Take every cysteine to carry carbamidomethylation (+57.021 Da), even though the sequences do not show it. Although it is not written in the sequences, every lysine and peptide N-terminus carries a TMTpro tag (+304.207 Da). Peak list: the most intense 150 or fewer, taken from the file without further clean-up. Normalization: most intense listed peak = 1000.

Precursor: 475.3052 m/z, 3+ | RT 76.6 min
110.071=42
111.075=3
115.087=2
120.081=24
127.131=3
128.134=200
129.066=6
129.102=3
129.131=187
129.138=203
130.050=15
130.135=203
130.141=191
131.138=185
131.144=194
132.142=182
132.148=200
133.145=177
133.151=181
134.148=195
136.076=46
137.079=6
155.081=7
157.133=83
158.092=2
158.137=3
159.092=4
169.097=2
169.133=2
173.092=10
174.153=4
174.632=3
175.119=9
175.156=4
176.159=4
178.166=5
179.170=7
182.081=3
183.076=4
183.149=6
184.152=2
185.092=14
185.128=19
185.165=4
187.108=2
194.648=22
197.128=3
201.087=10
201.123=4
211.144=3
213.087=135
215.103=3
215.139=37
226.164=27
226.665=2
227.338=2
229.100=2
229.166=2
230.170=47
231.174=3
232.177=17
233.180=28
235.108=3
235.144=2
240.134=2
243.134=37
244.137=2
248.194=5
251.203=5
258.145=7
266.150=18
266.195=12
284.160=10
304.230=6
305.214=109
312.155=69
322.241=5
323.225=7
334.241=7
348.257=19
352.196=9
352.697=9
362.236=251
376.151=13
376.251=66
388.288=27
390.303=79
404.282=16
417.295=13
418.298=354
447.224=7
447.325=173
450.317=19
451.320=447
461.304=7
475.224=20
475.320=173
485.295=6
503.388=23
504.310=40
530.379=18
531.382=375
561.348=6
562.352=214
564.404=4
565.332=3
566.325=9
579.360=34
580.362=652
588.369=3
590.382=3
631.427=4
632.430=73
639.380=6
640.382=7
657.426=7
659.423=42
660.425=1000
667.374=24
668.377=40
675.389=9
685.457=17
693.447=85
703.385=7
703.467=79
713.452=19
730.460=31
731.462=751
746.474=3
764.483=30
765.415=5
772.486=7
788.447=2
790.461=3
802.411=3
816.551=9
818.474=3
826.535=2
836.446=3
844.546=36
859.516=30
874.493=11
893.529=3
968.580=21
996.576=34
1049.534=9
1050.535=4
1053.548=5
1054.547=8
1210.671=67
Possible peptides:
- LLEALEK	0.95
- LLEAIEK	0.05
The sequence fits with Ile and with Leu.
Modifications: only the fixed ones; Formula: C53[13C]14H116N10[15N]4O18; Precursor mass error: -0.4 ppm; Share of listed intensity explained: 77%; Backbone bonds with an ion: 6 of 6; Residues the ladder does not order: none
Assigned peaks (first sequence):
  660.425 b3
  731.462 b4
  580.362 y2
  451.320 y1
  531.382 b2
  418.298 b1
  562.352 y2-H2O
  129.138 reporter ion
  130.135 reporter ion
  128.134 reporter ion
  132.148 reporter ion
  134.148 reporter ion
  131.144 reporter ion
  130.141 reporter ion
  129.131 reporter ion
  131.138 reporter ion
  132.142 reporter ion
  133.151 reporter ion
  133.145 reporter ion
  305.214 cleaved tag
  693.447 y3
  157.133 int AL-CO
  703.467 a4
  390.303 a1
  632.430 a3
  215.139 int LE-CO
  243.134 int LE
  844.546 b5
  764.483 y4
  226.164 y1++
  503.388 a2
  713.452 b4-H2O
  185.128 int AL
  201.087 int EA
  173.092 int EA-CO
  816.551 a5
  183.076 int EA-H2O
  127.131 reporter ion
  746.474 y4-H2O
  158.137 int AL-CO isotope
  893.529 y5
  826.535 b5-H2O
  226.665 y1++ isotope
  244.137 int LE isotope

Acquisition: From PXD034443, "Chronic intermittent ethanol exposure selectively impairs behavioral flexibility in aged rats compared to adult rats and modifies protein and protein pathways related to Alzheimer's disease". Material from Rattus norvegicus was analysed. The sample: material: hippocampus; time: aged (70 weeks old at start); tmt mix: ethanol gavage and water gavage rats; fraction: 8. Digestion was done with trypsin. The instrument in this experiment was Q Exactive HF.